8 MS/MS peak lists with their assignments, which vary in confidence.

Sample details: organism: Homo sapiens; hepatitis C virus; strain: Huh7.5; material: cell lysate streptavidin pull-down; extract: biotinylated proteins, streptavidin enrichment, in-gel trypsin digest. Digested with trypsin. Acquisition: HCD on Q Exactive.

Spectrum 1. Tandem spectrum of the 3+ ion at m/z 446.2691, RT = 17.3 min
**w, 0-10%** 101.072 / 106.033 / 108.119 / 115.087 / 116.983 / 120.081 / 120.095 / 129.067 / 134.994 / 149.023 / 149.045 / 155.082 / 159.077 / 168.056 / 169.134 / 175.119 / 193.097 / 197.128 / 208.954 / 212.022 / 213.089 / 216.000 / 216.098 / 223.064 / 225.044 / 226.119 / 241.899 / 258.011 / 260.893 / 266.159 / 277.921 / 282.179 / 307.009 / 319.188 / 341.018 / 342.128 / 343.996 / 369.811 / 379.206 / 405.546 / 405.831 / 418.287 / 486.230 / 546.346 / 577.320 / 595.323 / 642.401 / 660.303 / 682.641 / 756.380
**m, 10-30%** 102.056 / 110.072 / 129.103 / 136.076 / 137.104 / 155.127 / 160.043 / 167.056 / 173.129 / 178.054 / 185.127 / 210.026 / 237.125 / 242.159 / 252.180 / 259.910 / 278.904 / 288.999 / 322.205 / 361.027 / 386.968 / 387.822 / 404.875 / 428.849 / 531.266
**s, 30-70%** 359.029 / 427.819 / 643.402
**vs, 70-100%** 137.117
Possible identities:
1) K[Label:13C(6)15N(2)]QQTTVPQK[Label:13C(6)15N(2)]PR[Label:13C(6)15N(4)]	70%
Observed mass: 1335.785 Da
Annotation:
101.072	imm(Q)
185.127	y1
282.179	y2
322.205	y5++
418.287	y3
546.346	y4
577.320	b5-H2O
595.323	b5
643.402	y5

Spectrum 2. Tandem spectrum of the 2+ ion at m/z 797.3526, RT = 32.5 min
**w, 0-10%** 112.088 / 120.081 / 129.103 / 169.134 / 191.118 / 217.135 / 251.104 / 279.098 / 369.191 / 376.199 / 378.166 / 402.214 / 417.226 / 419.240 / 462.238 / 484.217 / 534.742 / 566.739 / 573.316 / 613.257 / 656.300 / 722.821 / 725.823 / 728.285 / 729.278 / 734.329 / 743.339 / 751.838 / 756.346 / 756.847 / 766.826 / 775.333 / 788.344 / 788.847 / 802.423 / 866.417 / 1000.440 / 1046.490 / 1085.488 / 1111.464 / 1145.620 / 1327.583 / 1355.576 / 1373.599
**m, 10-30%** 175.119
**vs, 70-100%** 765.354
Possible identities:
1) AFKDEDTQAM[Oxidation]PFR, carrying a sodium ion in place of a proton (+21.982 Da) at an undetermined site	40%
Observed mass: 1592.691 Da
Annotation:
112.088	imm(R-NH3)
120.081	imm(F)
175.119	y1
191.118	a2
402.214	y3-NH3
419.240	y3
484.217	b4
573.316	y5-CH4SO
613.257	b5
728.285	b6
765.354	precursor-CH4SO++
788.344	precursor-H2O++
788.847	precursor-NH3++
802.423	y7-CH4SO
866.417	y7
1046.490	y9-CH4SO
1111.464	b10-CH4SO

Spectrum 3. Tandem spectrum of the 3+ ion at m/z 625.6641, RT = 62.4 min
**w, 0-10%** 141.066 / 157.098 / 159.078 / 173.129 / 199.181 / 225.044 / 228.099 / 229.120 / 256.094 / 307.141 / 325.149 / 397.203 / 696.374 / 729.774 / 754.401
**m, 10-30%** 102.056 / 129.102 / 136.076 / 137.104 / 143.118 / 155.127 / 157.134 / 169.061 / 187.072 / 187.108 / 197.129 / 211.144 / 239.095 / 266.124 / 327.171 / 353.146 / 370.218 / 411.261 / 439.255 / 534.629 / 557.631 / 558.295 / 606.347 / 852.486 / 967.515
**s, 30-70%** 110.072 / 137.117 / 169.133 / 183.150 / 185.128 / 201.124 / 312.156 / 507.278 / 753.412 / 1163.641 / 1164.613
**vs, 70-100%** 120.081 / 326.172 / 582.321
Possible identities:
1) EGSPLDIPVDVFVHQSK[Label:13C(6)15N(2)]	99%
Intensity explained: 75% | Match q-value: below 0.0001 | Observed mass: 1873.970 Da | Order not fixed by the main ion series: E1-G2, P4-L5, D6-I7, P8-V9, Q15-S16
Annotation:
102.056	a1
110.072	imm(H)
120.081	imm(F)
137.117	y1-H2O
155.127	y1
159.078	a2
169.061	b2-H2O
169.133	int(PV-CO)
183.150	int(PL-CO)
187.072	b2
197.129	int(PV)
201.124	int(LD-CO)
211.144	int(PL)
229.120	int(LD)
256.094	b3-H2O
266.124	int(HQ)
312.156	int(PVD)
326.172	int(PLD)
353.146	b4-H2O
370.218	y3
439.255	int(PLDI)
507.278	y4
534.629	y14+++
558.295	int(PVDVF)
582.321	y10++
606.347	y5
696.374	y12++
753.412	y6
852.486	y7
967.515	y8
1163.641	y10

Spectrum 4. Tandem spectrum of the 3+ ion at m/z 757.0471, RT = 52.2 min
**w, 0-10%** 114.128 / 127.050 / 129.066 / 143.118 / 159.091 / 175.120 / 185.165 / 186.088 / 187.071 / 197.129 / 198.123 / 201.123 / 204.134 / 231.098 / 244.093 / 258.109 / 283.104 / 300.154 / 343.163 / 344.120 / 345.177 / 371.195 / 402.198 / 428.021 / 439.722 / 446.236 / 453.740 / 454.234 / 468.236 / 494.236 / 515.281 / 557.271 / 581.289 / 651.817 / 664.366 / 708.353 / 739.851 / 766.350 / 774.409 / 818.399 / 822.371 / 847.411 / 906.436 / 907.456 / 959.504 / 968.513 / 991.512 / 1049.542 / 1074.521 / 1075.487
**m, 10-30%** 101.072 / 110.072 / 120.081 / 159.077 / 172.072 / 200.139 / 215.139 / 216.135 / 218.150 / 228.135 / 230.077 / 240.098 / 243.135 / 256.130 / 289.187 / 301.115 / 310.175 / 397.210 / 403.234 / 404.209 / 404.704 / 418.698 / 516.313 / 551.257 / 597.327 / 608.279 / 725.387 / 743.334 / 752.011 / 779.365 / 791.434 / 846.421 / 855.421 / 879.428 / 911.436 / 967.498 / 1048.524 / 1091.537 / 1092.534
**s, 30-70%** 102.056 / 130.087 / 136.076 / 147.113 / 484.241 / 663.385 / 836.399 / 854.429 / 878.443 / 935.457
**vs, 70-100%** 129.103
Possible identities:
1) SKE[Carbamidomethyl]LTTEIDNNIEQISSYK	50%
2) SKELTTE[Carbamidomethyl]IDNNIEQISSYK	10%
3) [Carbamidomethyl]-SKELTTEIDNNIEQISSYK	5%
4) SK[Carbamidomethyl]ELTTEIDNNIEQISSYK	5%
Observed mass: 2268.119 Da
Annotation under the best match:
101.072	imm(Q)
102.056	imm(E)
129.103	y1-H2O
130.087	y1-NH3
136.076	imm(Y)
147.113	y1
198.123	b2-H2O
216.135	b2
300.154	b5-NH3++
310.175	y2
343.163	int(IDN)
344.120	int(DNN)
371.195	int(IEQ)
397.210	y3
402.198	b3
484.241	y4
515.281	b4
597.327	y5
651.817	b11++
708.353	b12++
725.387	y6
818.399	y14-H2O++
836.399	y7-H2O
846.421	b7
854.429	y7
959.504	b8
967.498	y8
1074.521	b9
1091.537	y18++

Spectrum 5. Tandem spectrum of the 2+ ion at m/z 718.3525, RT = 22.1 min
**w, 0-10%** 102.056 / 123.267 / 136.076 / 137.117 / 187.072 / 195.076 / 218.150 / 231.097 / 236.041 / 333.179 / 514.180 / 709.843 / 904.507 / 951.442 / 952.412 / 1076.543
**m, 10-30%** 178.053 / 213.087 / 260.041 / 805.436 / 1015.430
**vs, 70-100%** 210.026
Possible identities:
1) ETEGDVTSVK[Carbamidomethyl]DAK	60%
2) ETEGDVTSVKD[Carbamidomethyl]AK	10%
Observed mass: 1434.690 Da
Annotation under the best match:
102.056	a1
213.087	b2-H2O
218.150	y2
231.097	b2
333.179	y3
514.180	b5-H2O
709.843	precursor-NH3++
805.436	y7
904.507	y8
1076.543	y10

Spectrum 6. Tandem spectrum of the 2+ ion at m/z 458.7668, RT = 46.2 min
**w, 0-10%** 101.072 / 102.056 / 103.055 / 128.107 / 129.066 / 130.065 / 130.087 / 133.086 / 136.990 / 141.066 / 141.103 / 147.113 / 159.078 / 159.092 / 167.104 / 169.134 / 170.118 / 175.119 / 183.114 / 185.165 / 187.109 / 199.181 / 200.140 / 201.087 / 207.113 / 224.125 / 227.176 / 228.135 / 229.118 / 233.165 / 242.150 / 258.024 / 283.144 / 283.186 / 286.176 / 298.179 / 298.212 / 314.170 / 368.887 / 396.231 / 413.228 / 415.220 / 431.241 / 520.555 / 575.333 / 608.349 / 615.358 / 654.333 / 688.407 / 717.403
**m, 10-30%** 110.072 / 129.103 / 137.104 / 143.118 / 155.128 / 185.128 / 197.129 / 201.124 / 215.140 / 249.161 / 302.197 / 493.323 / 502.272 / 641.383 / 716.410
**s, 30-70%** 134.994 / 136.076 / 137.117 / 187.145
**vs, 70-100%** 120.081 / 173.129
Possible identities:
1) SLTIAEFK[Label:13C(6)15N(2)]	99%
Intensity explained: 47% | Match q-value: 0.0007 | Observed mass: 915.519 Da | Order not fixed by the main ion series: S1-L2
Annotation:
102.056	imm(E)
120.081	imm(F)
137.117	y1-H2O
155.128	y1
173.129	a2
183.114	b2-H2O
201.124	b2
286.176	int(TIA)
302.197	y2
314.170	int(IAE)
413.228	y3-H2O
415.220	int(TIAE)
431.241	y3
502.272	y4
615.358	y5
716.410	y6

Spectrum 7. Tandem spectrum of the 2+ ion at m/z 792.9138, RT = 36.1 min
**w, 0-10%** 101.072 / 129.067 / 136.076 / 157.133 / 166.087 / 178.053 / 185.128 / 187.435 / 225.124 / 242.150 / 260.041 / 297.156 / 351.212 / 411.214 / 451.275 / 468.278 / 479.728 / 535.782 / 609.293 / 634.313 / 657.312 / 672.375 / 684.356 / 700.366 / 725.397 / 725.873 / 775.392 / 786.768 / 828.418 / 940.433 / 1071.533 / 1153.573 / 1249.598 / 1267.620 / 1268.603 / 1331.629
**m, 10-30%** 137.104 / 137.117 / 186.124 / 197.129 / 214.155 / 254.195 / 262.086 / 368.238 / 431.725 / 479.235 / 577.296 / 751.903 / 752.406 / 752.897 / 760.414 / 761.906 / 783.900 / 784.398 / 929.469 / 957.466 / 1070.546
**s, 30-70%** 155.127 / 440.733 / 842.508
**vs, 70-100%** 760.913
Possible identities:
1) QLR[Label:13C(6)15N(4)]EYQELM[Oxidation]NVK[Label:13C(6)15N(2)]	99%
Intensity explained: 56% | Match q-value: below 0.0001 | Observed mass: 1583.813 Da | Order not fixed by the main ion series: Q1-L2, R3-Y5
Annotation:
101.072	a1
136.076	imm(Y)
137.117	y1-H2O
155.127	y1
214.155	a2
225.124	b2-NH3
242.150	b2
254.195	y2
351.212	y3-NH3
368.238	y3
451.275	y4-CH4SO
479.235	b7++
535.782	b8++
609.293	b9++
657.312	b10-H2O++
672.375	a5
700.366	b5
760.913	precursor-CH4SO++
783.900	precursor-H2O++
784.398	precursor-NH3++
828.418	b6
929.469	a7
940.433	b7-NH3
957.466	b7
1070.546	b8
1331.629	b10

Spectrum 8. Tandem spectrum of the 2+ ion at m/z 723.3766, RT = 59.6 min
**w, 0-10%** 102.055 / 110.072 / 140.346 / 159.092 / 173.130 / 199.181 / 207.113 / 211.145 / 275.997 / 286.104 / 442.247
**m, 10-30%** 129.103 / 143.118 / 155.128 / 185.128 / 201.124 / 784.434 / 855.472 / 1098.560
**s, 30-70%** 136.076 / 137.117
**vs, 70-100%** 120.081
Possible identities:
1) LSFGDAAQTLWAR[Label:13C(6)15N(4)]	99%
Intensity explained: 55% | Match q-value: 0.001 | Observed mass: 1444.739 Da | Order not fixed by the main ion series: L1-S2, G4-A6, Q8-L10, W11-A12
Annotation:
120.081	imm(F)
159.092	imm(W)
173.130	a2
185.128	y1
201.124	b2
442.247	y3
784.434	y6
855.472	y7
1098.560	y10